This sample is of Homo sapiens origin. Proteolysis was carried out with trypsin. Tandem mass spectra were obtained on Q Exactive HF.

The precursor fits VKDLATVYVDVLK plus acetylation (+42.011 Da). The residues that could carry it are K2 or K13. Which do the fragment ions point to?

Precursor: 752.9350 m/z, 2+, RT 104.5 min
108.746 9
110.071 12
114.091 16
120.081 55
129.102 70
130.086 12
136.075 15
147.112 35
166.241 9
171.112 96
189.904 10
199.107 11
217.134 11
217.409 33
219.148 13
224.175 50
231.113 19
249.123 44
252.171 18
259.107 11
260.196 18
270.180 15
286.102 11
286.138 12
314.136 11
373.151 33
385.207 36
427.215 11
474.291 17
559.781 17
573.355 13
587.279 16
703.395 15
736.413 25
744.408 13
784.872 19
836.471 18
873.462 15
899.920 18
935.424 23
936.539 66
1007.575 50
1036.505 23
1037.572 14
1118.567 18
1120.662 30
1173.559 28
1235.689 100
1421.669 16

The modification is located at K2, i.e. VK[Acetyl]DLATVYVDVLK. A fit to y8 at 936.539, y9 at 1007.575 and y11 at 1235.689 is obtained with K2 and not with K13.

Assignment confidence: 90%
Annotated peaks: y1-H2O at 129.102; y1-NH3 at 130.086; immonium Y at 136.075; y1 at 147.112; b2-H2O at 252.171; y2 at 260.196; b2 at 270.180; b3 at 385.207; y4 at 474.291; y5 at 573.355; y12++ at 703.395; y6 at 736.413; p-NH3++ at 744.408; y8 at 936.539; y9 at 1007.575; y10 at 1120.662; y11 at 1235.689